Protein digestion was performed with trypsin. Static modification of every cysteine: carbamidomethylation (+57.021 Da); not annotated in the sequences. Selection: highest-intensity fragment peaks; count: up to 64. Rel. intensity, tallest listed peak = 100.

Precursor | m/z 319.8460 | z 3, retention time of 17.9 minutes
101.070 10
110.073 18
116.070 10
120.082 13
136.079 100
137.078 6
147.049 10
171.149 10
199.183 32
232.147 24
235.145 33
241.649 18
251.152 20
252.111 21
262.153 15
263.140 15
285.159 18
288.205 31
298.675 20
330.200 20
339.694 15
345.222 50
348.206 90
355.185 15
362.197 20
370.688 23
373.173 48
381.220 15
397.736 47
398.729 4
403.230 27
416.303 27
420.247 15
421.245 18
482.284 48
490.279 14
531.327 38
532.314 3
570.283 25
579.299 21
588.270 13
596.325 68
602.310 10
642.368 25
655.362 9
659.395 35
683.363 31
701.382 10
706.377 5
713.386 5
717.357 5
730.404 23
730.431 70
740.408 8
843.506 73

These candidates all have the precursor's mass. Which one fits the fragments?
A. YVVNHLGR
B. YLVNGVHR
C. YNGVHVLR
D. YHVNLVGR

Answer: A

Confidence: firm, 99%
Explained peaks: {"345.222": "y3+", "482.284": "y4+", "241.649": "y4++", "596.325": "y5+", "348.206": "y6++", "397.736": "y7++", "263.140": "b2+", "579.299": "y5-NH3+", "339.694": "y6-NH3++", "355.185": "b6-NH3++", "235.145": "a2+", "110.073": "immonium H", "136.079": "immonium Y"}